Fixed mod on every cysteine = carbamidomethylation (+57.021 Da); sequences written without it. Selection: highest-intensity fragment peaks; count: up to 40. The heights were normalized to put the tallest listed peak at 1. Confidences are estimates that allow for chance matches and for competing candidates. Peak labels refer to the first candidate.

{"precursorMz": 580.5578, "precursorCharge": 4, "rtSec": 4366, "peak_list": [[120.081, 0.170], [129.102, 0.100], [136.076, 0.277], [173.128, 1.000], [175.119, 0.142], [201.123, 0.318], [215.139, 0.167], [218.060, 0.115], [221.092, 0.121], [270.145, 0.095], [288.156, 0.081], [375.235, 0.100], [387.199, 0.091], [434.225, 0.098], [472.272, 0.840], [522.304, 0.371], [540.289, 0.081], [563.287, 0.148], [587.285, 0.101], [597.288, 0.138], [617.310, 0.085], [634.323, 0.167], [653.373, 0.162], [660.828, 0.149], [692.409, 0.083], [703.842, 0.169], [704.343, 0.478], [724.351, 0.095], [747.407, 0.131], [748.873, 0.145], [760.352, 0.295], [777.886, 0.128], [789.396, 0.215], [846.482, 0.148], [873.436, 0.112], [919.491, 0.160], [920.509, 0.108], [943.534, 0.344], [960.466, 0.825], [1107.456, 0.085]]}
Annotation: -
Sequence: no confident match

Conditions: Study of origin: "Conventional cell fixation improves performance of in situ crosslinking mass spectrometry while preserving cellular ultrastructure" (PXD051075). Organisms in this study: Escherichia coli and Homo sapiens. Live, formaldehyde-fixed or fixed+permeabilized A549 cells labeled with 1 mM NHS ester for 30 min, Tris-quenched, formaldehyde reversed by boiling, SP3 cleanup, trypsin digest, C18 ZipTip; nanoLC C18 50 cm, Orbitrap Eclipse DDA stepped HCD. Recorded for this sample: strain: A549; material: cells; treatment: 4% formaldehyde fixation; dose: 1 mM labeling reagent; time: 30 min labeling; medium: Ham's F-12K with 10% FBS. The protein sample was treated with trypsin for digestion. Instrument used: Orbitrap Eclipse. Fragmentation used: HCD.